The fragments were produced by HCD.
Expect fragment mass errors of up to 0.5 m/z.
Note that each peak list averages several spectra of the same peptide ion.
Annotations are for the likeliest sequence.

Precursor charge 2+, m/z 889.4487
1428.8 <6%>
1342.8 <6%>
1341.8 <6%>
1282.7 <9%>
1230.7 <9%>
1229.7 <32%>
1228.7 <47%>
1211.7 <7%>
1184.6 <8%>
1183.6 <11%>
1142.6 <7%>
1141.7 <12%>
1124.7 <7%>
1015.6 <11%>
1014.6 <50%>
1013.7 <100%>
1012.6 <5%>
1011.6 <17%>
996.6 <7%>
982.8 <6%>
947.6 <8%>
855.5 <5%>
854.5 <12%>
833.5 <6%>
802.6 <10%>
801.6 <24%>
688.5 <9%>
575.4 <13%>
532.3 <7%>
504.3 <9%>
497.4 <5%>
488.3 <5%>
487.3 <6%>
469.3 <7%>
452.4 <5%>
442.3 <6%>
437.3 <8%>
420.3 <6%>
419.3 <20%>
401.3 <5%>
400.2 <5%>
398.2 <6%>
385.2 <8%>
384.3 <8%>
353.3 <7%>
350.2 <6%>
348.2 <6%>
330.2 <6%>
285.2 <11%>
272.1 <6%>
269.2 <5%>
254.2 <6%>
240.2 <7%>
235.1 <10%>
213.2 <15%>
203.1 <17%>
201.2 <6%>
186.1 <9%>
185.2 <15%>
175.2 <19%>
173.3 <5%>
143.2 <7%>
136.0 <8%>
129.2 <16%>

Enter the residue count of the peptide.
A total of 16 residues.

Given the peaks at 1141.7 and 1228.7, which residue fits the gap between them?
The residue mass of serine (S) is 87.0, which matches the gap of 87.0.

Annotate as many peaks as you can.
504.3 [y(4)], 575.4 [y(5) +A], 688.5 [y(6) +L], 801.6 [y(7) +L], 1013.7 [y(9) +PD], 1141.7 [y(10) +Q], 1228.7 [y(11) +S], 1341.8 [y(12) +I], 1428.8 [y(13) +S], 203.1 [b(2) +AM], 350.2 [b(3) +F], 437.3 [b(4) +S], 272.1 [y(2)-NH3], 487.3 [y(4)-NH3], 996.6 [y(9)-NH3], 1124.7 [y(10)-NH3], 1211.7 [y(11)-NH3], 185.2 [b(2)-H2O], 419.3 [b(4)-H2O], 532.3 [b(5)-H2O], 175.2 [y(1) or a(2)], 420.3 [b(4)-H2O M+1], 802.6 [y(7) M+1], 1014.6 [y(9) M+1], 1142.6 [y(10) M+1], 1229.7 [y(11) M+1], 1342.8 [y(12) M+1]

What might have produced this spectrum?
AMFSISQPDLLANTNR (prob. 0.99)

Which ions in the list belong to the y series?
y4, y5, y6, y7, y9, y10, y11, y12 and y13.

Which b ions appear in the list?
b2, b3 and b4.

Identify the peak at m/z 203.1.
Assignment for m/z 203.1: b(2), i.e. the first 2 residues (AM), charge 1+.